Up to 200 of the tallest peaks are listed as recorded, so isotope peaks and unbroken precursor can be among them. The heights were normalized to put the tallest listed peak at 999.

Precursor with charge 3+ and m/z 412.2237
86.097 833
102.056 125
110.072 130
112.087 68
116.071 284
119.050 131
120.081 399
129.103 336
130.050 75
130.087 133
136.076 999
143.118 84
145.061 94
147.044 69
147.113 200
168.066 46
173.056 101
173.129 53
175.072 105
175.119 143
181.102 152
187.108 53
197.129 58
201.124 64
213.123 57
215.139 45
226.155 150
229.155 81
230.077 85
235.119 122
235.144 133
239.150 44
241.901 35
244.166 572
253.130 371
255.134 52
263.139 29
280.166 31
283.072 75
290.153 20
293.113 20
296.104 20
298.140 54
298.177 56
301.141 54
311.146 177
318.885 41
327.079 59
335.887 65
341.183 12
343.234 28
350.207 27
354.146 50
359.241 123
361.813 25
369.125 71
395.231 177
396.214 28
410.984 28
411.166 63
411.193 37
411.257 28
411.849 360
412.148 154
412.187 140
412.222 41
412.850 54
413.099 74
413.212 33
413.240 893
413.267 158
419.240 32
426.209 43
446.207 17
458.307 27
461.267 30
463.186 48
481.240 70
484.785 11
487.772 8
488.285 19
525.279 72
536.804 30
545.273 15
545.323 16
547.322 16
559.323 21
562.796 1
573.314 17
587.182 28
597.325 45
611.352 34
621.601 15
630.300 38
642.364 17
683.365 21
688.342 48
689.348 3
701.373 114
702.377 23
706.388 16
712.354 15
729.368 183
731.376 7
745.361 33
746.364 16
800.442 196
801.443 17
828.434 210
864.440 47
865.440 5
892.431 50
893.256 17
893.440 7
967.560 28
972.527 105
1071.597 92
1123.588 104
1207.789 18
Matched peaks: {"147.113": "y1+", "244.166": "y2+", "343.234": "y3+", "547.322": "y5+", "972.527": "y9+", "1071.597": "y10+", "263.139": "b2+", "419.240": "b3+", "573.314": "b5+", "688.342": "b6+", "745.361": "b7+", "892.431": "b8+", "129.103": "y1-H2O+", "130.087": "y1-NH3+", "226.155": "y2-H2O+", "235.144": "a2+", "545.323": "a5+", "864.440": "a8+", "412.222": "parent+++", "230.077": "int(GN(+0.98)G)", "426.209": "int(RPGN(+0.98))", "112.087": "imm(R-NH3)", "120.081": "imm(F)", "136.076": "imm(Y)", "689.348": "b6+ iso1", "746.364": "b7+ iso1", "865.440": "a8+ iso1", "893.440": "b8+ iso1"}
Best hit: YVRPGN(+0.98)GFVPK
Estimated confidence: 99%
Could also be: none
Formula: C58H87N15O15; Theoretical neutral mass: 1233.6506 Da; Mass error: -1.1 ppm; Bonds covered: 9 of 10; Measured neutral mass: 1233.649 Da

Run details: Commercial skin prick test solutions and allergy vaccines for dust mite allergy sold in India were profiled by shotgun proteomics to check their allergen and protein content. The sample: extract: tryptic digest. Digestion enzyme: trypsin. Instrument: Q Exactive.